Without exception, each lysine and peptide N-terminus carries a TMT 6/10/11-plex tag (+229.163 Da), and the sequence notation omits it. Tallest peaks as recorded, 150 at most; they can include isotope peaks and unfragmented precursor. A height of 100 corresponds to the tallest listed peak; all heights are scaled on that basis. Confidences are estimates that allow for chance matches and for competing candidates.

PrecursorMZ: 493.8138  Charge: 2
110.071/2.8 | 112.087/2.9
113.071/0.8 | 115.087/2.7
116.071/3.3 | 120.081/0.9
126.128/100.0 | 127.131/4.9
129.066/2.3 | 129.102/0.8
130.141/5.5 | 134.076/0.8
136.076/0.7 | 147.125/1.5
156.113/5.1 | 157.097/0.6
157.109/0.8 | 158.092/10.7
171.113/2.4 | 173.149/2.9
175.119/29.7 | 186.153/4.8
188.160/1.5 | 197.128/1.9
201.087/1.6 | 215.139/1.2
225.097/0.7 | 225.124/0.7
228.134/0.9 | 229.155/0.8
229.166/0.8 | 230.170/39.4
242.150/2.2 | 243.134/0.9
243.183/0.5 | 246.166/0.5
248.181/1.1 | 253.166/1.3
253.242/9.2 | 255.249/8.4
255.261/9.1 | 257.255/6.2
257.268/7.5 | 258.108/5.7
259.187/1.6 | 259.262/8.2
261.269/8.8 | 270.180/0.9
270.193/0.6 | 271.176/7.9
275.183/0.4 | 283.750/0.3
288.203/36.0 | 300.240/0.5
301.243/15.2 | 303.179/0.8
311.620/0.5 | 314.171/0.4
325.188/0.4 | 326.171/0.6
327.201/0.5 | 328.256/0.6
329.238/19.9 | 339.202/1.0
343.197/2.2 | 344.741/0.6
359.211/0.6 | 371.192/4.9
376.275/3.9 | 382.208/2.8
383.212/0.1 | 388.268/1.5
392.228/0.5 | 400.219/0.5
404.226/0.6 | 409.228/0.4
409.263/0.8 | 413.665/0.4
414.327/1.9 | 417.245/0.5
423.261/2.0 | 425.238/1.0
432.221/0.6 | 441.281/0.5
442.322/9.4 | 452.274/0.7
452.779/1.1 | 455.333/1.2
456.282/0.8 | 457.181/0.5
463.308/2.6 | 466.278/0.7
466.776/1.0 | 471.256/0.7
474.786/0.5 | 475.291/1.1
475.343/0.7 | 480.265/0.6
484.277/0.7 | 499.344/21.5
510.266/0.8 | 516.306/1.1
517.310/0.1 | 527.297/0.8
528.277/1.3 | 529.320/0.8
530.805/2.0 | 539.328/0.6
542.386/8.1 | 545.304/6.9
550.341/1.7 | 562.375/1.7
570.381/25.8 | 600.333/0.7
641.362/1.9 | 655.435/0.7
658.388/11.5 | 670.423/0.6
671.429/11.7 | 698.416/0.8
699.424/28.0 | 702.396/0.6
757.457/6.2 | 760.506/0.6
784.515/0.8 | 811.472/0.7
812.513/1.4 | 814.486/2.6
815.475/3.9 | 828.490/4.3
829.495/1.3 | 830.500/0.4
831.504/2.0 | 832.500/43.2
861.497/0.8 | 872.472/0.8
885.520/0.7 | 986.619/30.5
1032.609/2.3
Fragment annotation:
immonium R-NH3	112.087
tag reporter	126.128
tag reporter	127.131
internal-GA	129.066
tag reporter	130.141
y1-H2O	157.109
y1-NH3	158.092
internal-IG	171.113
y1	175.119
internal-AE	201.087
internal-EL-CO	215.139
internal-EL-H2O	225.124
cleaved tag	230.170
internal-IGA	242.150
internal-EL	243.134
internal-GAE	258.108
y2-H2O	270.193
y2-NH3	271.176
y2	288.203
a1	301.243
internal-AEL	314.171
b1	329.238
internal-IGAE	371.192
y3-NH3	400.219
a2	414.327
y3	417.245
b2	442.322
y4-NH3	471.256
b3	499.344
y5-H2O	527.297
y5-NH3	528.277
a4	542.386
y5	545.304
b4	570.381
y6-NH3	641.362
y6	658.388
a5	671.429
b5	699.424
a6	784.515
b6	812.513
precursor	986.619
Sequence: VIGAELR, 99%
Bonds covered: 6 of 6
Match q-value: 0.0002
Residues the ladder does not order: none

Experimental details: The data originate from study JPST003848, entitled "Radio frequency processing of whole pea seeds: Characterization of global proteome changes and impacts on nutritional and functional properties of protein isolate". Taxonomy: Lathyrus oleraceus subsp. oleraceus. Experimental condition: material: seed protein isolate. The digestion used trypsin. Instrument of acquisition: Q Exactive.